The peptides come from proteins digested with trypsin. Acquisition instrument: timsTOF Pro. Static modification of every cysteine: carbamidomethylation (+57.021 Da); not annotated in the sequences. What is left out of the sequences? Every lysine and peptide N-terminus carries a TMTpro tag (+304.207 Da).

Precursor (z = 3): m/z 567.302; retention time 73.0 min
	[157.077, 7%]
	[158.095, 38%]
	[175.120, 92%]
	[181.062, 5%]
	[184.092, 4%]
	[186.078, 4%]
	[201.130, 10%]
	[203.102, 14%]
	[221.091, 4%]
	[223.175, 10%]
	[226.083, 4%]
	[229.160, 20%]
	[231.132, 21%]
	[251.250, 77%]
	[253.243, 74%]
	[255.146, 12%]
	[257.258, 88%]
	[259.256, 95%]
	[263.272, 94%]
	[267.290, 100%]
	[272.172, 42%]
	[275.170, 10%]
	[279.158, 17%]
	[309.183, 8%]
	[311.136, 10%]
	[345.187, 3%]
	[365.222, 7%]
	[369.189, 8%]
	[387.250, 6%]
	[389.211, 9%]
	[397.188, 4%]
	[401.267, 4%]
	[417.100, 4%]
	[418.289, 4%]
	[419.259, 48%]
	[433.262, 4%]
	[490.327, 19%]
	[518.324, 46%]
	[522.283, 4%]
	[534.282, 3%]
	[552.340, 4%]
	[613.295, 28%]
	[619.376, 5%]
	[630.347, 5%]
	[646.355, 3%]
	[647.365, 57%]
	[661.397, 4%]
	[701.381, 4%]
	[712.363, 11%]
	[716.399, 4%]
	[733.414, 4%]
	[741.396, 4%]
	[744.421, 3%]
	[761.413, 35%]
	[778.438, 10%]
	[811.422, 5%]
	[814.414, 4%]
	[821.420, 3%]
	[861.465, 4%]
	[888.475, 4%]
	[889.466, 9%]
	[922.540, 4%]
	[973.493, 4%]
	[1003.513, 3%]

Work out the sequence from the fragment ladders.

From precursor m/z 567.302 and charge 3+, the neutral mass comes to 1698.884 Da.

The y ladder begins at 19.018 (water plus a proton) and is read from the C-terminus:
y1 175.120: +156.102 = R
y2 272.172: +97.052 = P
y 613.295: +341.123 = residues left unassigned
y 712.363: +99.068 = V
y 811.422: +99.059 = V
From the final y ion to the whole peptide (MH+): 888.47 = residues left unassigned

With a proton (1.007) as the starting point, the b ladder from the N-terminus reads:
b1 419.259: +418.252 = N with the terminal +304.21
b2 518.324: +99.065 = V
b3 647.365: +129.041 = E
b4 761.413: +114.048 = N
b5 889.466: +128.053 = Q

These steps get as far as NVENQVV{341.123}PR, leaving the gaps open.

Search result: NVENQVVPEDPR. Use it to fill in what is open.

PED weighs 341.122, for the gap of 341.123.
Whole peptide: calculated 1698.886 Da, measured 1698.884.

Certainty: 0.99
Peak identities: y1 (175.120); b3 (647.365); b1 (419.259); b2 (518.324); y2 (272.172); y1-NH3 (158.095); b4 (761.413); y5 (613.295); a2 (490.327); y2-NH3 (255.146); y6 (712.363); b5 (889.466); y3-H2O (369.189); a3 (619.376); y7 (811.422); b3-NH3 (630.347); a4 (733.414)